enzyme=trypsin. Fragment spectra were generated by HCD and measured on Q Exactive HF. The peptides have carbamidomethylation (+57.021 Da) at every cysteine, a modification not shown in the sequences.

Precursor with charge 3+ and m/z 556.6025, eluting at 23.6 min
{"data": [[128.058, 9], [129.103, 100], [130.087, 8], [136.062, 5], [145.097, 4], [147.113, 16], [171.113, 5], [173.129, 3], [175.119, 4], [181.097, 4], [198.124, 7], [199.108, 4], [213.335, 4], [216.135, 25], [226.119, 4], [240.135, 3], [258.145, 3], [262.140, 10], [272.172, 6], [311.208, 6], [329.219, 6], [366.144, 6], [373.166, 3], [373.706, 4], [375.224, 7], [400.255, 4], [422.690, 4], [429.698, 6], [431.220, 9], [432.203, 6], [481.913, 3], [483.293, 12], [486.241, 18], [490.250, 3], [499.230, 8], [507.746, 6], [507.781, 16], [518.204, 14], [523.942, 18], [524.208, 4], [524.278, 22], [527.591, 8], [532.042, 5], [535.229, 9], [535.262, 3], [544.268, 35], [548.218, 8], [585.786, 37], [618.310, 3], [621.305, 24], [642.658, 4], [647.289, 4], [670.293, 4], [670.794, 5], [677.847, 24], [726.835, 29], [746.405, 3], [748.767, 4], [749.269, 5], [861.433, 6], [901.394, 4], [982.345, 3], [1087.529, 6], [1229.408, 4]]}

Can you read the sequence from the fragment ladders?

With m/z 556.6025 and charge 3+, the precursor has a neutral mass of 1666.786 Da.

Starting from water plus a proton (19.018), the y series reads from the C-terminus:
y1 147.113: +128.095 = K
y2 262.140: +115.027 = D
y3 375.224: +113.084 = L/I
y4 490.250: +115.026 = D
y5 618.310: +128.060 = Q
y6 746.405: +128.095 = K
y7 861.433: +115.028 = D
y9 1087.529: +226.096 = a gap that could be E + P
What remains between the final y ion and the whole peptide (MH+)? 580.26 = residues not identified by this step

b ions in order from the N-terminus, measured from a proton (1.007):
b2 216.135: +215.128 = a gap that could be K + S
b3 329.219: +113.084 = L/I
b4 400.255: +71.036 = A

From b 400.255, y 1087.529 and the neutral mass: 181.02 = T(+79.97)

Sequence with mass gaps: <gap 215.128>LAT[+79.9663]<gap 226.096>DKQDLDK. I and L are not distinguished.

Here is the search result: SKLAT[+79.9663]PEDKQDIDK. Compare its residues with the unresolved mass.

215.128 Da is SK, whose residues add up to 215.127.
226.096 Da is PE, whose residues add up to 226.095.
The peptide's calculated mass is 1666.781 Da.

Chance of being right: 0.99
Labelled peaks: y1-H2O (129.103); y1-NH3 (130.087); y1 (147.113); b2-H2O (198.124); b2-NH3 (199.108); b2 (216.135); y2 (262.140); b3-H2O (311.208); b3 (329.219); int(LAT[+79.9663]) (366.144); y6++ (373.706); y3 (375.224); b4 (400.255); y7++ (431.220); b5-H3PO4 (483.293); y4 (490.250); p-H3PO4+++ (523.942); p-H3PO4+++ isotope (524.278); y13+++ (527.591); y9-H2O++ (535.262); y9++ (544.268); y10-H3PO4++ (585.786); y5 (618.310); y11-H3PO4++ (621.305); b11++ (647.289); y11++ (670.293); y11++ isotope (670.794); y12-H3PO4++ (677.847); y12++ (726.835); y6 (746.405); y7 (861.433); y9 (1087.529)